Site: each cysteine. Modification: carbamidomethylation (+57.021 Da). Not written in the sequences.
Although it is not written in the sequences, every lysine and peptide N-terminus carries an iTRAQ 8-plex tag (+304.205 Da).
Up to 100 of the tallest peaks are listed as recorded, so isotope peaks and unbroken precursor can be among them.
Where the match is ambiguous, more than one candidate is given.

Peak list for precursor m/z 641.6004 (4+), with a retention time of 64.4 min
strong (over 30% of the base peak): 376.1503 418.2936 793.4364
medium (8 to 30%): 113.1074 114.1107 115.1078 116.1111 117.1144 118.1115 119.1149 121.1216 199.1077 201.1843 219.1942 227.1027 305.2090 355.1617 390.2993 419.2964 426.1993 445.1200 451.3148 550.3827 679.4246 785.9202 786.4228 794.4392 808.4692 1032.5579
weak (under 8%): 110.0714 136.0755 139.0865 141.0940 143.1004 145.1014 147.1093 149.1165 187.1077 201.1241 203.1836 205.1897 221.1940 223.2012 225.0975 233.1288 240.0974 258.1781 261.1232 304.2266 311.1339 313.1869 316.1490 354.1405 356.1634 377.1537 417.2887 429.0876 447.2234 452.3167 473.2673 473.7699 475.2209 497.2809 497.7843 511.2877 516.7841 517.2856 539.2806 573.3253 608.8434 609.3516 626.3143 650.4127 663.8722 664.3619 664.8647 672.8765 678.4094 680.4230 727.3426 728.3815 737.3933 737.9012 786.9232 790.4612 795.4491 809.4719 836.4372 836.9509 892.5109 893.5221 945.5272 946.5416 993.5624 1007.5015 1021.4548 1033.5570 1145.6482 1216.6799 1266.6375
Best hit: LPYDVTPEQALSHEEVK (99%)
PTMs: only the fixed ones; Elemental formula: C101[13C]14H183N27[15N]2O36; Precursor mass error: -2.6 ppm; Explained intensity: 82%; Bond coverage: 15 of 16; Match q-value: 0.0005; Precursor neutral mass: 2562.372 Da; Stretches of unproven order: P2-Y3
Assigned peaks: b1 at 418.29; b4 at 793.44; internal-PYD at 376.15; y1 at 451.31; b4+i at 794.44; internal-PEQ at 355.16; b1+i at 419.30; y11^2 at 785.92; reporter at 121.12; y11^2+i at 786.42; reporter at 114.11; internal-PE at 227.10; internal-TP at 199.11; reporter at 116.11; reporter at 118.11; intact tag at 305.21; y4 at 808.47; y6 at 1032.56; a1 at 390.30; reporter at 113.11; y2 at 550.38; reporter at 115.11; reporter at 117.11; y3 at 679.42; internal-PEQA at 426.20; reporter at 119.11; b5 at 892.51; y5 at 945.53; y9-NH3^2 at 664.36; internal-PY-CO at 233.13; internal-PYD+i at 377.15; Imm-H at 110.07; y6+i at 1033.56; y9-NH3^2+i at 664.86; y5^2 at 473.27; y10^2 at 737.39; y9-H2O^2 at 663.87; y11^2+2i at 786.92; b3 at 678.41; y8^2 at 608.84; internal-VT at 201.12; internal-PYDV at 475.22; y1+i at 452.32; y10^2+i at 737.90; y6^2 at 516.78; b5+i at 893.52; y5+i at 946.54; y7 at 1145.65; internal-DVT at 316.15; y4+i at 809.47; y10-H2O^2 at 728.38; b15^2 at 1007.50; y9^2 at 672.88; internal-PY at 261.12; b6 at 993.56; y5^2+i at 473.77; y8^2+i at 609.35; y12^2 at 836.44; y3+i at 680.42; y8 at 1216.68; internal-SH at 225.10; y12^2+i at 836.95; b4+2i at 795.45; Imm-Y at 136.08; internal-PEQAL at 539.28; a3 at 650.41; internal-QAL at 313.19; y7^2 at 573.33; y4-H2O at 790.46; internal-SHE at 354.14; internal-PEQ+i at 356.16; internal-PEQALS at 626.31; y6^2+i at 517.29

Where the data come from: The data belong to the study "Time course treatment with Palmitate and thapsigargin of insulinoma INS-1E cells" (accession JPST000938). Sampled organism(s): Rattus rattus. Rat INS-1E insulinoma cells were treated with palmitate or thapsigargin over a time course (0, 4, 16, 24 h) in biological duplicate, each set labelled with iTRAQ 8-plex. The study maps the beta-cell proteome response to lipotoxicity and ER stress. Sample conditions: material: INS-1E insulinoma cells; strain: INS-1E. Proteins were cut into peptides with trypsin. Spectra were recorded on LTQ Orbitrap Velos using HCD fragmentation.